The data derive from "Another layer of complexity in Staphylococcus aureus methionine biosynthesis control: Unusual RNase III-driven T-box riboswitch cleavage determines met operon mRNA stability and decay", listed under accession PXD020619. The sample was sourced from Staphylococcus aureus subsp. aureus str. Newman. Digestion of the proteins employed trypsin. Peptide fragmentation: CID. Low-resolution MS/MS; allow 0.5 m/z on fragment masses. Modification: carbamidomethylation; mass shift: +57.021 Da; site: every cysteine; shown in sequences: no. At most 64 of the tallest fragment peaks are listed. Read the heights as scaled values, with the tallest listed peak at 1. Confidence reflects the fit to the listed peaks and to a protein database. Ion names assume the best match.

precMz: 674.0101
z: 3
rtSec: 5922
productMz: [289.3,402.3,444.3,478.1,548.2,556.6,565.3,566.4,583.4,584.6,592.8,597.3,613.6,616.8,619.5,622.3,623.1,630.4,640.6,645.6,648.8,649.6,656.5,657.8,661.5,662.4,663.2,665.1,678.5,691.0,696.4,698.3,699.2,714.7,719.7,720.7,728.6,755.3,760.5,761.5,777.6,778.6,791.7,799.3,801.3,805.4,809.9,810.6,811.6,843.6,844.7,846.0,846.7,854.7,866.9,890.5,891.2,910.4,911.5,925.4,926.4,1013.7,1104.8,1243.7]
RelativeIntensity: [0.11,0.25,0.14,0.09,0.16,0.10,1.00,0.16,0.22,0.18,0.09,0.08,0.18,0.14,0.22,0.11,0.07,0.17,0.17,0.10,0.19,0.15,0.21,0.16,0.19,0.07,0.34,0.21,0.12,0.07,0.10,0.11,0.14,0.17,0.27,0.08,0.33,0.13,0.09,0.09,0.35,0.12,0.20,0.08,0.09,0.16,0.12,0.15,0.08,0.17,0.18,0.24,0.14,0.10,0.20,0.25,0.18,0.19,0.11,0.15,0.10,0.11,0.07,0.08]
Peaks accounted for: 289.3 (y2 +NR); 402.3 (y3 +L); 565.3 (y4 +Y); 678.5 (y5 +L); 777.6 (y6 +V); 663.2 (y11(2+)); 846.0 (y15(2+)); 910.4 (y16(2+) +K); 583.4 (b6); 696.4 (b7 +L); 1243.7 (b12); 622.3 (b12(2+)); 728.6 (b14(2+) +VL); 809.9 (b15(2+) +Y); 866.9 (b16(2+) +L); 890.5 (y7-H2O); 719.7 (y12(2+) or b14-H2O(2+)); 566.4 (y4 13C); 778.6 (y6 13C)
Match: SNKPGVLDDEGMVLYLNR (0.70); or SNKPGVIDDEGMVLYLNR (0.30)